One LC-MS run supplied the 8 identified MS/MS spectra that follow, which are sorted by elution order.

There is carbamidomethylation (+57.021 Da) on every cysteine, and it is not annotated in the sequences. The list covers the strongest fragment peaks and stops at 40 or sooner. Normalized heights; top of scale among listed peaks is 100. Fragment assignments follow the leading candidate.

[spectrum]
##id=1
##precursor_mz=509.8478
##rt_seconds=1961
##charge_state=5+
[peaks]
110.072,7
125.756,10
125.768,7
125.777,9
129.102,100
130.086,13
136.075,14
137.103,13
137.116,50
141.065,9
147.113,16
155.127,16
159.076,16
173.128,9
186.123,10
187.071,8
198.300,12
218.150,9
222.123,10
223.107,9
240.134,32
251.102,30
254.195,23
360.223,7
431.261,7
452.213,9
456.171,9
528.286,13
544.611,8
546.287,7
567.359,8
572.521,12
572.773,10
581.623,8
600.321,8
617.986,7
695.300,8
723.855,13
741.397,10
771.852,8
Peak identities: y1 = 147.113, y2 = 218.150, y4 = 360.223, y5 = 431.261, y6 = 546.287, y14++ = 723.855, y16+++ = 544.611, y1-H2O = 129.102, y1-NH3 = 130.086, b2-H2O = 240.134, b4-H2O = 452.213, b6-H2O = 695.300, int. PDQD = 456.171
Best hit: EKPDQDAEGKAEEKEGEKDAAAAK isolated at M+1 (90%)
Formula: C104H170N30O44; Precursor neutral mass: 2544.203 Da (M+1 peak); Order taken from the database: E1-E8, G9-K10, A11-K18

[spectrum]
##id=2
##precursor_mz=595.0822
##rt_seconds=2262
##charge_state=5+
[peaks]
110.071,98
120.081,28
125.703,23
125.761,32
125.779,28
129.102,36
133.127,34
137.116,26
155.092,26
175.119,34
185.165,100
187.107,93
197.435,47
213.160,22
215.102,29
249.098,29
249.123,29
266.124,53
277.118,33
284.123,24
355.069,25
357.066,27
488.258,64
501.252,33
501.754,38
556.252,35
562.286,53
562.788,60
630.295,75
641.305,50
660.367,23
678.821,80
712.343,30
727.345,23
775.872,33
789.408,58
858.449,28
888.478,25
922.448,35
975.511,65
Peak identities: y1 = 175.119, y10++ = 630.295, y11++ = 678.821, y12++ = 727.345, y13++ = 775.872, b2 = 213.160, a2 = 185.165, imm H = 110.071
Best hit: VIQWCTHHKDDPPPPEDDENKEKR isolated at M+1 (90%)
Formula: C127H192N38O43S; Precursor neutral mass: 2970.375 Da (M+1 peak); Order taken from the database: V1-I2, Q3-D11, P15-K23

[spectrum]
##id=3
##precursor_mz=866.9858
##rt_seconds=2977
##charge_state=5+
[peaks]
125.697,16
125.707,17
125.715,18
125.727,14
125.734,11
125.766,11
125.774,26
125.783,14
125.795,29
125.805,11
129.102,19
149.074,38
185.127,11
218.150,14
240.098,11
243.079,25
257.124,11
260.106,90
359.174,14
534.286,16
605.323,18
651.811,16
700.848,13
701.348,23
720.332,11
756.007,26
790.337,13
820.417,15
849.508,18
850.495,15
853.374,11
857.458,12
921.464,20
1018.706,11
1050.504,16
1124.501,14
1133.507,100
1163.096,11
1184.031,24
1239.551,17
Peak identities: y5 = 534.286, y6 = 605.323, y8 = 820.417, y9 = 921.464, y10 = 1050.504, y21++ = 1133.507, y21+++ = 756.007, y22++ = 1184.031, b2 = 260.106, b3 = 359.174, b13++ = 790.337, y1-H2O = 129.102, y21-H2O++ = 1124.501, y23-NH3++ = 1239.551, b2-NH3 = 243.079, int. QQ = 257.124, int. PHVEEQ = 720.332
Best hit: MQVDQEEPHVEEQQQQTPAENKAESEEMETSQAGSKDK isolated at M+1 (85%); none of these (15%)
Formula: C174H277N51O74S2; Precursor neutral mass: 4329.893 Da (M+1 peak); Order taken from the database: M1-Q2, D4-Q13, P18-M28, S31-Q32, G34-K38

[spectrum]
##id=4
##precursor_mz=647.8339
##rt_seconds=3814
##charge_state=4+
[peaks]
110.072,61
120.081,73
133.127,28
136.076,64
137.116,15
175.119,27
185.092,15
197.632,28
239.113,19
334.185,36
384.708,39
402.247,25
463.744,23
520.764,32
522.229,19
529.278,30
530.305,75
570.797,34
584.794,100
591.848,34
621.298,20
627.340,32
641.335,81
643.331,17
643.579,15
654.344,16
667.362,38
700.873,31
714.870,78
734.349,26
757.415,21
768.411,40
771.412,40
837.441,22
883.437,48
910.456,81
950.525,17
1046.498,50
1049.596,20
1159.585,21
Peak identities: y1 = 175.119, y3 = 402.247, y4 = 530.305, y5 = 667.362, y5++ = 334.185, y6 = 768.411, y6++ = 384.708, y7 = 883.437, y8 = 1046.498, y9 = 1159.585, b7++ = 463.744, b8++ = 520.764, b9++ = 584.794, b10++ = 641.335, b11++ = 714.870, b12++ = 771.412, b14++ = 910.456, precursor-NH3++++ = 643.331, int. TH = 239.113, imm H = 110.072, imm F = 120.081, imm Y = 136.076, precursor-NH3++++ iso1 = 643.579
Best hit: RRQEELNNQLFLYDTHQNLR isolated at M+1 (90%)
Formula: C111H175N37O35; Precursor neutral mass: 2587.306 Da (M+1 peak); Order taken from the database: R1-N7, N18-L19

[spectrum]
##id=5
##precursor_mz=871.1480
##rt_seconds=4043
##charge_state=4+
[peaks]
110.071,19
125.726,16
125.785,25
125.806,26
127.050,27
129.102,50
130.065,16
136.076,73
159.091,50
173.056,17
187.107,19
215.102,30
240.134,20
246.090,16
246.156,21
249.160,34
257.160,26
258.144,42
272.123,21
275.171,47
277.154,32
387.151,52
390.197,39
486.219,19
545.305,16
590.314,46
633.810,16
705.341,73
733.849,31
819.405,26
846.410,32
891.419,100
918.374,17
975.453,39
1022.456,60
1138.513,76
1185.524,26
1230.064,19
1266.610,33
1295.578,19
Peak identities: y2 = 275.171, y3 = 390.197, y5 = 590.314, y6 = 705.341, y7 = 891.419, y8 = 1022.456, y9 = 1185.524, b2 = 173.056, b3 = 272.123, b4 = 387.151, b5 = 486.219, b21++ = 1230.064, b22++ = 1295.578, y1-H2O = 129.102, y2-H2O = 257.160, y2-NH3 = 258.144, int. DV-CO = 187.107, int. DV = 215.102, int. NM = 246.090, int. LY-CO = 249.160, int. LY = 277.154, imm H = 110.071, imm Y = 136.076, imm W = 159.091
Best hit: GDVDVNMEDKKDEHKQQGELYMWDSIDQK isolated at M+1 (90%)
Formula: C147H226N40O54S2; Precursor neutral mass: 3480.563 Da (M+1 peak); Order taken from the database: G1-D2, N6-L20, S25-I26, Q28-K29

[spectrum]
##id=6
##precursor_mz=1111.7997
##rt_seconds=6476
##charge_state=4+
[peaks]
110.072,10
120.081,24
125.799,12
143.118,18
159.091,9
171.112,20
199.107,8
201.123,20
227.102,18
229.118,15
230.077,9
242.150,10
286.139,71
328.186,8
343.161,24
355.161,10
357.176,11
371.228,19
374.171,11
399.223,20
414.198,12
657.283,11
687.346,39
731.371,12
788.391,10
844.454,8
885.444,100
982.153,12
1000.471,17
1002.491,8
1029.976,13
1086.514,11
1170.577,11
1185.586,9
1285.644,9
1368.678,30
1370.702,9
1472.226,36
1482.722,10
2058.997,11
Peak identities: y5 = 687.346, y6 = 788.391, y7 = 885.444, y8 = 1000.471, y10 = 1170.577, y12 = 1368.678, y13 = 1482.722, y18++ = 1029.976, y19++ = 1086.514, y21++ = 1185.586, y23++ = 1285.644, y26++ = 1472.226, b2 = 171.112, b3 = 286.139, b4 = 399.223, b7 = 731.371, b8 = 844.454, a2 = 143.118, a4 = 371.228, int. PT = 199.107, int. SI = 201.123, int. PE = 227.102, int. LD = 229.118, int. ND = 230.077, int. LQ = 242.150, int. LND = 343.161, int. PEQ = 355.161, int. DLQ = 357.176, int. PEF = 374.171, int. DLQG = 414.198, imm H = 110.072, imm F = 120.081, imm W = 159.091
Best hit: GLDLQGFLNDLENAPEFSIVVLHACAHNPTGIDPTPEQWK isolated at M+1 (90%)
Formula: C199H300N52O62S; Precursor neutral mass: 4443.170 Da (M+1 peak); Order taken from the database: G1-L2, Q5-F7, N9-A14, P15-F17, S18-I19, H23-H27, P29-T30, G31-I32, P36-K40

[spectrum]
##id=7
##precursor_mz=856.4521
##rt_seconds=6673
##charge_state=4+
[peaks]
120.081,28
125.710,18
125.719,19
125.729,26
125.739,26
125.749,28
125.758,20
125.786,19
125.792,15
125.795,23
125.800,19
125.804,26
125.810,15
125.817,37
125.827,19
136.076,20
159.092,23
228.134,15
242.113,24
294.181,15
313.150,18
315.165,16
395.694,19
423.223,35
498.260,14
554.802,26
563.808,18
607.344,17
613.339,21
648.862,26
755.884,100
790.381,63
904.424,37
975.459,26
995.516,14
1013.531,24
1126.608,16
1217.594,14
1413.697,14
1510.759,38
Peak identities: y6 = 790.381, y6++ = 395.694, y7 = 904.424, y8 = 975.459, y10 = 1217.594, y12 = 1413.697, y13 = 1510.759, y13++ = 755.884, b9 = 1013.531, b10 = 1126.608, b10++ = 563.808, b11++ = 613.339, b12++ = 648.862, b9-H2O = 995.516, b9-H2O++ = 498.260, b10-H2O++ = 554.802, int. NL = 228.134, int. VPP = 294.181, int. SNL = 315.165, int. PPVE = 423.223, int. PPVELA = 607.344, imm F = 120.081
Best hit: NNLKEAIETIVAAMSNLVPPVELANPENQFR isolated at M+1 (90%)
Formula: C150H245N41O48S; Precursor neutral mass: 3421.779 Da (M+1 peak); Order taken from the database: N1-T9, A13-V18, P20-V21, E22-L23, P26-R31

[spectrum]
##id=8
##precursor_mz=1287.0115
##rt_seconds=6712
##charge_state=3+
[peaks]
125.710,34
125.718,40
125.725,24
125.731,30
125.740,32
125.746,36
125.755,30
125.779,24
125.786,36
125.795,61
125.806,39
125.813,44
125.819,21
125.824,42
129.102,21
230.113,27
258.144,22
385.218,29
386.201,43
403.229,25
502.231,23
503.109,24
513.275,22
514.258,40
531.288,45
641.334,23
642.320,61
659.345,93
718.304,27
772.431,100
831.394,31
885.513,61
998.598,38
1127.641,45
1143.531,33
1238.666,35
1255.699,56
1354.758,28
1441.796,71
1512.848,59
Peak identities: y3 = 403.229, y4 = 531.288, y5 = 659.345, y6 = 772.431, y7 = 885.513, y8 = 998.598, y9 = 1127.641, y10 = 1255.699, y11 = 1354.758, y12 = 1441.796, y13 = 1512.848, b5 = 502.231, b7 = 718.304, b8 = 831.394, y1-H2O = 129.102, y2-NH3 = 258.144, y3-H2O = 385.218, y3-NH3 = 386.201, y4-H2O = 513.275, y4-NH3 = 514.258, y5-NH3 = 642.320, y10-NH3 = 1238.666, b12-H2O = 1143.531, int. QT = 230.113
Best hit: MEAGLSELSGSVAQTVTQLQTTLASVQELLIQQQQK isolated at M+1 (90%)
Formula: C164H281N45O59S; Precursor neutral mass: 3858.013 Da (M+1 peak); Order taken from the database: M1-L5, S6-E7, S9-L23, Q34-K36

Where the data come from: Organism: Homo sapiens. Sample details: material: Burkitt lymphoma cells; extract: whole proteome; method: Q Exactive LC-MS/MS. Proteins were proteolysed with trypsin. Ions fragmented via HCD.